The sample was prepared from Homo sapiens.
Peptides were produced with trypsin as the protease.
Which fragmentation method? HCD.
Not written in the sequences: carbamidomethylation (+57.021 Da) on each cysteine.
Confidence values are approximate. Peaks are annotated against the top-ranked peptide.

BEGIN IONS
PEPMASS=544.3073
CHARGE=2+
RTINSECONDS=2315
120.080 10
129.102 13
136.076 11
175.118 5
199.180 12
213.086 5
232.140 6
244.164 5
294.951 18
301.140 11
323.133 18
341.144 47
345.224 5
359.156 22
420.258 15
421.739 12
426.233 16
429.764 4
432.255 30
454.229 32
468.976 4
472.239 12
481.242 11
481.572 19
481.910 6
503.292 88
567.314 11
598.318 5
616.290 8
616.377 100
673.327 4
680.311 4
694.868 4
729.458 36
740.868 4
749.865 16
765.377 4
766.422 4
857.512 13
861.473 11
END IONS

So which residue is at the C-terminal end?
R = arginine.

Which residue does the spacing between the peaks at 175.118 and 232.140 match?
The observed gap, 57.022, agrees with the residue mass of glycine (G), 57.021.

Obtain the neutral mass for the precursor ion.
1086.600 Da, found by subtracting 1.00728 from the m/z and multiplying the difference by 2.

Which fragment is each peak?
mz,ion
175.118,y1
232.140,y2
345.224,y3
432.255,y4
503.292,y5
616.377,y6
729.458,y7
857.512,y8
359.156,b3
472.239,b4
420.258,y8-18^2+
213.086,b2-18
341.144,b3-18
454.229,b4-18
567.314,b5-18

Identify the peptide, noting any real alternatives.
ETQIIASIGR
Probability correct: 0.99
Next best: none close

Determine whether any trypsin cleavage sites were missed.
Missed sites: 0.

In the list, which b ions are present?
b3 and b4.

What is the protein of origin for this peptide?
IQ motif and ubiquitin-like domain-containing protein (IQUB, Q8NA54), residues 441 to 450.

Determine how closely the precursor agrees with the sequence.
-3.0 ppm, based on a calculated m/z of 544.3089.